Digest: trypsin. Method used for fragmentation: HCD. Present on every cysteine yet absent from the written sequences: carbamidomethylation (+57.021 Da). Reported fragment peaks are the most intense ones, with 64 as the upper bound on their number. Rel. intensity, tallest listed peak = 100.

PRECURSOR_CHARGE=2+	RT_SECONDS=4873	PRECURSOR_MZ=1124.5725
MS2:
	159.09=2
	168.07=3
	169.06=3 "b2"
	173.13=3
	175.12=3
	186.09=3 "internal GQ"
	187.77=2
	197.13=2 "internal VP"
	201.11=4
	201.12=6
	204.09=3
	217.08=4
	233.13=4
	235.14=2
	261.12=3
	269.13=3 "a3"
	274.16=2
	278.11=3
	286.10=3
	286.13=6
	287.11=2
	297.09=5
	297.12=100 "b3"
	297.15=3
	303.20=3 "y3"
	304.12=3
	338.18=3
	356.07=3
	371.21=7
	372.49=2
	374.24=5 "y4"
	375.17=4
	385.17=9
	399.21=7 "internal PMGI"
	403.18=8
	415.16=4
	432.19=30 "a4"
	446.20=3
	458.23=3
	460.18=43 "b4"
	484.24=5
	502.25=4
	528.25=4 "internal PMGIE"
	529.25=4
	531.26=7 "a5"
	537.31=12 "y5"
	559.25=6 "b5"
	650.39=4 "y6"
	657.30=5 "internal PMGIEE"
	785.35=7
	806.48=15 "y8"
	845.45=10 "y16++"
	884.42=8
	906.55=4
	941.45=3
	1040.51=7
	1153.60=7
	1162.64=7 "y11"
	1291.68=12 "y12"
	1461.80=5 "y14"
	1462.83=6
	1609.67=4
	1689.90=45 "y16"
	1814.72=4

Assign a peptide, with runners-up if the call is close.
[Gln->pyro-Glu]-QGQYVPMGIEEQVGVIYAGVK, high

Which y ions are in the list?
y3, y4, y5, y6, y8, y11, y12, y14 and y16.

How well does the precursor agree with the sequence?
The mass error is +2.6 ppm, as the calculated m/z is 1124.5696.